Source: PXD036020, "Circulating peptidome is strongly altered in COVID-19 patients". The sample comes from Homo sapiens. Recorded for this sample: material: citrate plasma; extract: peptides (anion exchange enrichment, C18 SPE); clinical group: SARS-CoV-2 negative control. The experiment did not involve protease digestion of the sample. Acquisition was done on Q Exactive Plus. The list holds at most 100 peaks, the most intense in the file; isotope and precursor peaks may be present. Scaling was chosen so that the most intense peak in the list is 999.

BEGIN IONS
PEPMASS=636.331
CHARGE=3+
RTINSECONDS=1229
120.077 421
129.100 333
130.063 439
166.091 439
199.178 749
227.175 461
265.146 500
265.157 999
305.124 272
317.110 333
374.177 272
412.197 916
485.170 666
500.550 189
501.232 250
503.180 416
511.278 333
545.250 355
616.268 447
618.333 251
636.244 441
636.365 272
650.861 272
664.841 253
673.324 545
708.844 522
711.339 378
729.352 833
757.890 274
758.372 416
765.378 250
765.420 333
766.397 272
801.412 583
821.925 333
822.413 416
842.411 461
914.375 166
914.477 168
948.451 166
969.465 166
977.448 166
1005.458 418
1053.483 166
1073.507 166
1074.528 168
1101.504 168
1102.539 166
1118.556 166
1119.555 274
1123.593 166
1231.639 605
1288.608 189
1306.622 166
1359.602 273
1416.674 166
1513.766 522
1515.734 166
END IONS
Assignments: 265.157 (y(2)); 227.175 (b(2)); 729.352 (b(8)); 842.411 (b(9)); 1231.639 (b(12)); 664.841 (b(13)++); 757.890 (b(14)++); 821.925 (b(15)++); 711.339 (b(8)-H2O); 199.178 (a(2)); 317.110 (int(GGSD)); 412.197 (int(PWQ)); 545.250 (int(NFPW))
Call: IIGGSDADIKNFPWQVF, probability 0.90
Matched intensity: 34%; Bond coverage: 7 of 16; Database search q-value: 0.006; Species: Homo sapiens; Order not fixed by the main ion series: G3-D8, K10-F12, V16-F17